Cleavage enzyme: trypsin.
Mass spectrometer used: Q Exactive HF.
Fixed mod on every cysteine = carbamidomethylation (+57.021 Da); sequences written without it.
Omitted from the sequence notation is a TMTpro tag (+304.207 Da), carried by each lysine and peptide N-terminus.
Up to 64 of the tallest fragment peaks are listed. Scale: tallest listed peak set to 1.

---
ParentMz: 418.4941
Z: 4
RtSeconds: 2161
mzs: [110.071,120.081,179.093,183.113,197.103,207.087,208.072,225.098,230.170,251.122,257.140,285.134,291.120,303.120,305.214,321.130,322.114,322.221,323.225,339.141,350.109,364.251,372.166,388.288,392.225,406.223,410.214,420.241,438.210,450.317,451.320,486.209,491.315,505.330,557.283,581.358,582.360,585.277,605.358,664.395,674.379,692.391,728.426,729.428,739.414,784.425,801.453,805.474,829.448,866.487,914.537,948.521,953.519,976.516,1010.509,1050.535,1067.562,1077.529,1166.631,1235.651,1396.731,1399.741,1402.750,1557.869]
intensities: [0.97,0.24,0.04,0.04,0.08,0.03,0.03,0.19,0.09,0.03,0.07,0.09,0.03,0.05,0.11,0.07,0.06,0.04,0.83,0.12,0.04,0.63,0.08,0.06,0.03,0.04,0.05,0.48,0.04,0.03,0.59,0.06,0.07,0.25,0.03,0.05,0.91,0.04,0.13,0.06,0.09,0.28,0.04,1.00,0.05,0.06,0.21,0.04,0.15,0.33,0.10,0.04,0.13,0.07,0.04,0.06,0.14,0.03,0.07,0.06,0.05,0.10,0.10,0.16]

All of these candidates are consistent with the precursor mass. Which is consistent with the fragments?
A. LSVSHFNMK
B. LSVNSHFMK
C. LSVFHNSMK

B, i.e. LSVNSHFMK. Number of matched b and y ions: 5 for A, 9 for B and 6 for C.

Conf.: 0.99
Ion assignments:
mz,ion
729.428,y3
110.071,imm. H
582.360,y2
451.320,y1
866.487,y4
505.330,b2
120.081,imm. F
225.098,SH internal
1067.562,y6
953.519,y5
339.141,NSH internal
305.214,tag ion
285.134,HF internal
372.166,SHF internal
197.103,SH-CO internal
257.140,HF-CO internal
1166.631,y7
321.130,NSH-H2O internal
486.209,NSHF internal
1235.651,y8-H2O
1050.535,y6-NH3
805.474,b5
438.210,VNSH internal
207.087,SH-H2O internal